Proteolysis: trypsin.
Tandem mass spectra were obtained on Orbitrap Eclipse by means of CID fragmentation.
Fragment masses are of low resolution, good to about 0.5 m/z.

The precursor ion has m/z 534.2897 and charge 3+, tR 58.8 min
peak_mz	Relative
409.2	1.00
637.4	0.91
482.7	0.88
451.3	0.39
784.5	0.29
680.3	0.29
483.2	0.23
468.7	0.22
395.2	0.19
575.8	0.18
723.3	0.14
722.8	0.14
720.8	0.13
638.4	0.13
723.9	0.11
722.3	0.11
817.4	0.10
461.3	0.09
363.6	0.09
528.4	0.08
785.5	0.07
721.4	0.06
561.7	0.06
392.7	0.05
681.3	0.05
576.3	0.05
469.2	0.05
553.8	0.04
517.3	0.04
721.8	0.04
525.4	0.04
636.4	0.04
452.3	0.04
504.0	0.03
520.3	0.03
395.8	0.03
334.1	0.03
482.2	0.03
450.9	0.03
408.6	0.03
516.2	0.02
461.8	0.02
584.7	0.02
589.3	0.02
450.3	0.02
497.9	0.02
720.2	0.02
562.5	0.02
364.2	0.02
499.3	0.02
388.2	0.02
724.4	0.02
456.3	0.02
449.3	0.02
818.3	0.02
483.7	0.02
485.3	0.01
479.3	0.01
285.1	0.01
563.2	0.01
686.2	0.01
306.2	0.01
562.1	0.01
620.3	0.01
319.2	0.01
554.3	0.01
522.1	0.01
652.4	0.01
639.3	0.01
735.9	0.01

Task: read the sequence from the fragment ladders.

The precursor appears at m/z 534.2897 with charge 3+; its neutral mass is 1599.847 Da.

The y series goes from the C-terminus, and its starting value is water plus a proton (19.018):
y1 451.3: +432.3 = K(+304.21)
y2 637.4: +186.1 = W
y3 784.5: +147.1 = F
Gap between the last y ion and the whole peptide (MH+): 816.4 = a stretch that the mass alone does not identify

b ions, from the N-terminus, starting at a proton (1.007):
b(n) 520.3: +519.3 = possibly N + T, or Q + S, after taking off the terminal +304.21
b(n) 680.3: +160.0 = C(+57.02)
b(n) 817.4: +137.1 = H
(MH+ - H2O) less the final b ion: 765.4 = a stretch that the mass alone does not identify

These singly charged ions give only part of the sequence: <gap 519.3>C[+57.0215]HFWK[+304.2071].

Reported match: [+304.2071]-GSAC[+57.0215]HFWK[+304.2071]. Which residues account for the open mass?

519.3 = [+304.2071]-GSA (calculated 519.298)
The whole peptide comes to 1599.848 Da, against 1599.847 measured.

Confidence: 99%
Peak annotations: b5++ (409.2), y2+ (637.4), b6++ (482.7), y1+ (451.3), y3+ (784.5), b4+ (680.3), b7++ (575.8), y2+ M+1 (638.4), b5+ (817.4), y4++ (461.3), precursor-H2O+++ (528.4), y3+ M+1 (785.5), y3++ (392.7), b4+ M+1 (681.3), y1+ M+1 (452.3), b3+ (520.3), b5+ M+1 (818.3)